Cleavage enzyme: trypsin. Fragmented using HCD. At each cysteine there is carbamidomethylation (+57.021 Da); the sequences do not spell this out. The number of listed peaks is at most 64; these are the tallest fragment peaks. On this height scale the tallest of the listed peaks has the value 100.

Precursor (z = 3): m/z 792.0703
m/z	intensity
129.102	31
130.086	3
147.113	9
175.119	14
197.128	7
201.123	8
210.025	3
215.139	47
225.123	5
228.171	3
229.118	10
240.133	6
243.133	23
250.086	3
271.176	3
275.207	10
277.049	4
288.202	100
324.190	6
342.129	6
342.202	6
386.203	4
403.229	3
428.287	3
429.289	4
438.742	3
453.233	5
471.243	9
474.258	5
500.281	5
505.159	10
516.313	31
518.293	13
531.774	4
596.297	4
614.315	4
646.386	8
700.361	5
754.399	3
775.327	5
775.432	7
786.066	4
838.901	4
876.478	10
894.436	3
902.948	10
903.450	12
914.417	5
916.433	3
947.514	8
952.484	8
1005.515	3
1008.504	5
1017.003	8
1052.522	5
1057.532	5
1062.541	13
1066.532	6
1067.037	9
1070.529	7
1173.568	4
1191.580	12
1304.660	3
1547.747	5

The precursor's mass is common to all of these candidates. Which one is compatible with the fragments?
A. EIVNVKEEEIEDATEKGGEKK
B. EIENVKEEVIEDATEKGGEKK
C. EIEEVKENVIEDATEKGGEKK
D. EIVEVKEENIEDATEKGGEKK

EIVEVKEENIEDATEKGGEKK, candidate D.

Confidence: 99%
Peak assignments:
129.102: y(1)-H2O+
130.086: y(1)-NH3+
147.113: y(1)+
201.123: internal VE-CO
215.139: a(2)+
225.123: b(2)-H2O+
228.171: internal VK
229.118: internal VE
243.133: b(2)+
275.207: y(2)+
324.190: b(3)-H2O+
342.202: b(3)+
438.742: y(8)++
453.233: b(4)-H2O+
471.243: b(4)+
474.258: y(9)++
500.281: y(5)-H2O+
518.293: y(5)+
531.774: y(10)++
596.297: y(11)++
646.386: y(6)+
775.432: y(7)+
786.066: precursor-H2O+++
838.901: y(15)++
876.478: y(8)+
894.436: y(16)-NH3++
902.948: y(16)++
903.450: y(16)++ M+1
947.514: y(9)+
952.484: y(17)++
1017.003: y(18)++
1052.522: b(9)-H2O+
1057.532: y(19)-H2O++
1062.541: y(10)+
1066.532: y(19)++
1067.037: y(19)++ M+1
1070.529: b(9)+
1173.568: y(11)-H2O+
1191.580: y(11)+
1304.660: y(12)+
1547.747: y(14)+